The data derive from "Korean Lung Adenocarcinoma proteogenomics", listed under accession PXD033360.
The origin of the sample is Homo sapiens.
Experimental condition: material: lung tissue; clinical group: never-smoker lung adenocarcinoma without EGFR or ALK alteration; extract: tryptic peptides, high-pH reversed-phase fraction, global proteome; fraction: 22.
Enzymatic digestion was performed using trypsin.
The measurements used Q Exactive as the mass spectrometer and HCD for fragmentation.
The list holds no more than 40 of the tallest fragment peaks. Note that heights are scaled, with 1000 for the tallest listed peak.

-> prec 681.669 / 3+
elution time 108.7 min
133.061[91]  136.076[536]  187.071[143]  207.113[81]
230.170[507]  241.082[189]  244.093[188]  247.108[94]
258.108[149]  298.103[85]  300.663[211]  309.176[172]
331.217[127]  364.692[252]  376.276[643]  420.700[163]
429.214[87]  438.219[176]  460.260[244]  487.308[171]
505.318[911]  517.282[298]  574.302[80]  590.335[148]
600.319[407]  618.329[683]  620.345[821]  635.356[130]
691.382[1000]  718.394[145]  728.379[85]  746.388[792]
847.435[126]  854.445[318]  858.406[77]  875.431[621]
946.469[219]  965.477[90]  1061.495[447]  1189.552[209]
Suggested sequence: (tmt)-TEGTQEADQYADEK(tmt)
Estimated confidence: high
Alternative assignments: nothing close
PTMs: a TMT 6/10/11-plex tag on the N-terminus and a TMT 6/10/11-plex tag on K14
Molecular formula: C80[13C]8H137N19[15N]2O34
Monoisotopic mass: 2041.9846 Da
Matched intensity: 85%
Cleavages seen: 13 of 13
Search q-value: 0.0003
Source protein: A-kinase anchor protein 12 (AKAP12, Q02952)
Peak identities:
133.061[91] [unassigned]  136.076[536] [Y immonium]  187.071[143] [int. EG]  207.113[81] [unassigned]
230.170[507] [tag ion]  241.082[189] [unassigned]  244.093[188] [int. DQ]  247.108[94] [unassigned]
258.108[149] [int. QE]  298.103[85] [unassigned]  300.663[211] [unassigned]  309.176[172] [unassigned]
331.217[127] [b1]  364.692[252] [unassigned]  376.276[643] [y1]  420.700[163] [unassigned]
429.214[87] [unassigned]  438.219[176] [unassigned]  460.260[244] [b2]  487.308[171] [y2-H2O]
505.318[911] [y2]  517.282[298] [b3]  574.302[80] [unassigned]  590.335[148] [a4]
600.319[407] [b4-H2O]  618.329[683] [b4]  620.345[821] [y3]  635.356[130] [unassigned]
691.382[1000] [y4]  718.394[145] [a5]  728.379[85] [b5-H2O]  746.388[792] [b5]
847.435[126] [a6]  854.445[318] [y5]  858.406[77] [b6-NH3]  875.431[621] [b6]
946.469[219] [b7]  965.477[90] [y6-NH3]  1061.495[447] [b8]  1189.552[209] [b9]